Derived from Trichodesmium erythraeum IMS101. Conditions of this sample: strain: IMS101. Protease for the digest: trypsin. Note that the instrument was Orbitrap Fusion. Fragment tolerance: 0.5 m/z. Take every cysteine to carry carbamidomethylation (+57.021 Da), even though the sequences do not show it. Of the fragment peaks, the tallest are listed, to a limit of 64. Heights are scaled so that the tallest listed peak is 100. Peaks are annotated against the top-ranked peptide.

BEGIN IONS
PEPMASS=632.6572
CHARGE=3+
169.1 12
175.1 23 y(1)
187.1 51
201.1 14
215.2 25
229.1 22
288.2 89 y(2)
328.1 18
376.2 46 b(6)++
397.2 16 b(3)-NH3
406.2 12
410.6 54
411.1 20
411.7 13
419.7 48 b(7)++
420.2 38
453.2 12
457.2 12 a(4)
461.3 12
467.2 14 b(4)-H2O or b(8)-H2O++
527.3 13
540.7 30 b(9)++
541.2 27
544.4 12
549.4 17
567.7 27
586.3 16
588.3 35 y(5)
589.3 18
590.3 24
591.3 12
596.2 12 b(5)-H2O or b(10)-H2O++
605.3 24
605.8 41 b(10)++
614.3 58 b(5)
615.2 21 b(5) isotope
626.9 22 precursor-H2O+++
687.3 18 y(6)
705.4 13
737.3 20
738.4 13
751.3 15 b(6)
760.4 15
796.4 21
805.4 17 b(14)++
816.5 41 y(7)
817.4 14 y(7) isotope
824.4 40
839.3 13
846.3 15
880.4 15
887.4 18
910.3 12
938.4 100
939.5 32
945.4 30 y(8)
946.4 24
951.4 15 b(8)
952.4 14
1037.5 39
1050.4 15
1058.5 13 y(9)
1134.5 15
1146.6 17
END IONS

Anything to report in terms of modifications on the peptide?
Nope.

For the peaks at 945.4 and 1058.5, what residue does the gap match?
A gap of 113.1 fits leucine or isoleucine (L/I), residue mass 113.1.

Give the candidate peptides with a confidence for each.
RQEAEHSIEEVGKDLR
ID confidence: 99%